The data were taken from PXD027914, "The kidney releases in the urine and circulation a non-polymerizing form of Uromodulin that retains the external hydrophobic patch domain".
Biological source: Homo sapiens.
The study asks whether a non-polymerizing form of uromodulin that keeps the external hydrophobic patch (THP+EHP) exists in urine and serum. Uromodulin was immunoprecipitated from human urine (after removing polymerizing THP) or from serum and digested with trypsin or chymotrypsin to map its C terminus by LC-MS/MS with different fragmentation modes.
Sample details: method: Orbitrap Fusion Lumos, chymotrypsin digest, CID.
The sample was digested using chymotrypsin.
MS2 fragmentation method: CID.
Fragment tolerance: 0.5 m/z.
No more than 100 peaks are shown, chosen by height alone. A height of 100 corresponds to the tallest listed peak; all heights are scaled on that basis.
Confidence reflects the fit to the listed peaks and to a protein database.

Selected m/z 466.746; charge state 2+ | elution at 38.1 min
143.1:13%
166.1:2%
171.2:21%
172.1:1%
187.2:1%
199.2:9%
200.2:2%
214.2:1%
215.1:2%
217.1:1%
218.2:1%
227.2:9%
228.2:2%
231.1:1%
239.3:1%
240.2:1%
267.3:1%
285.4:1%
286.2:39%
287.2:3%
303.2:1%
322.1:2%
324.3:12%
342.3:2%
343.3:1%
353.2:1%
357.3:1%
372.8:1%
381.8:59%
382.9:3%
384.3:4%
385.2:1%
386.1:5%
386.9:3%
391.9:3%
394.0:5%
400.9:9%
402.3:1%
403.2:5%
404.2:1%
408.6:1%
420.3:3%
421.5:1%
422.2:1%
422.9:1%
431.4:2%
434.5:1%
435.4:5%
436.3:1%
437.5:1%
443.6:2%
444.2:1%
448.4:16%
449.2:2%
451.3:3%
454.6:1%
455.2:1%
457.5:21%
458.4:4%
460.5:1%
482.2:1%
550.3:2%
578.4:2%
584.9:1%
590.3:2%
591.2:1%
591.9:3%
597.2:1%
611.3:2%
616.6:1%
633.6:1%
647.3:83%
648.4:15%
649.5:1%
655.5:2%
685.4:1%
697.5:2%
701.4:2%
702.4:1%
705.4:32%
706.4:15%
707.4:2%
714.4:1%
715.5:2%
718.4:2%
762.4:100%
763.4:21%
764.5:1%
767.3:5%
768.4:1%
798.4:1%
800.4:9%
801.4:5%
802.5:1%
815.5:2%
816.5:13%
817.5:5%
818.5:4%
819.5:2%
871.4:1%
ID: AVDPVERF
Estimated confidence: almost certain, 99%
Modifications: none; Chemical formula: C42H65N11O13; Intensity explained: 59%; Backbone bonds with an ion: 7 of 7; Protein match: Pro-epidermal growth factor (EGF, P01133); Protein positions: 164-171; Protein's organism: Homo sapiens; Termini: one end was not made by the enzyme
Peak labels:
143.1 → a(2)
166.1 → y(1)
171.2 → b(2)
286.2 → b(3)
322.1 → y(2)
324.3 → y(5)^2
381.8 → y(6)^2
431.4 → y(7)^2
451.3 → y(3)
550.3 → y(4)
611.3 → b(6)
647.3 → y(5)
648.4 → y(5) iso1
762.4 → y(6)
763.4 → y(6) iso1
767.3 → b(7)
768.4 → b(7) iso1